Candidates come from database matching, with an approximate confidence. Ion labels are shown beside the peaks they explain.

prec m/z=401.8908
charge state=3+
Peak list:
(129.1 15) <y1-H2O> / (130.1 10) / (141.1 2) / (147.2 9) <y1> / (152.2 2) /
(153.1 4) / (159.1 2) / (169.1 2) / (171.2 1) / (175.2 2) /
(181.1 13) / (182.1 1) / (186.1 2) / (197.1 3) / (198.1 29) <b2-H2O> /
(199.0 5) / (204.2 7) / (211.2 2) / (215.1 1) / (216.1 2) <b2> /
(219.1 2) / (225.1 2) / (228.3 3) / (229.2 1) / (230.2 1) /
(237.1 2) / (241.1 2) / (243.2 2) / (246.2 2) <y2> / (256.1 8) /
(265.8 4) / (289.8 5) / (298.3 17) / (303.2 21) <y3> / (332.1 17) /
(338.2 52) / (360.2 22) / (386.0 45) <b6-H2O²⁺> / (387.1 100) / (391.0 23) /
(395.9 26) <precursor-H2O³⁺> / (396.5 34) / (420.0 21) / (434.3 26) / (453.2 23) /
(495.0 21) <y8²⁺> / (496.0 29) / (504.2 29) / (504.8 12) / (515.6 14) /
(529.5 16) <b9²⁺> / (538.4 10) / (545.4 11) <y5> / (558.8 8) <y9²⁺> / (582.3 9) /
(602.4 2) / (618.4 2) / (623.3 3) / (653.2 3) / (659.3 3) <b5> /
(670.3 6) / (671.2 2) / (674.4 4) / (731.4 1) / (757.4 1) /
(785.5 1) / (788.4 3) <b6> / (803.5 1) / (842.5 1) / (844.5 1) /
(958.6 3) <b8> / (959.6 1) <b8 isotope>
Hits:
1. SKKEE[Carbamidomethyl]ELGVK (very low, 35%)
2. SKKE[Carbamidomethyl]EELGVK (very low, 20%)
3. SKK[Carbamidomethyl]EEELGVK (very low, 20%)
4. none of these (very low, 25%)
The fragments leave the site open.

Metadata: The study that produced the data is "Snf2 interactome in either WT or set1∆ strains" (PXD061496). The sample was obtained from Saccharomyces cerevisiae. Sample details: material: Snf2-GFP affinity purification; extract: GFP nanobody pull-down, in-gel trypsin digest. Protease used: trypsin. Which instrument? Orbitrap Fusion. Expect fragment mass errors of up to 0.5 m/z.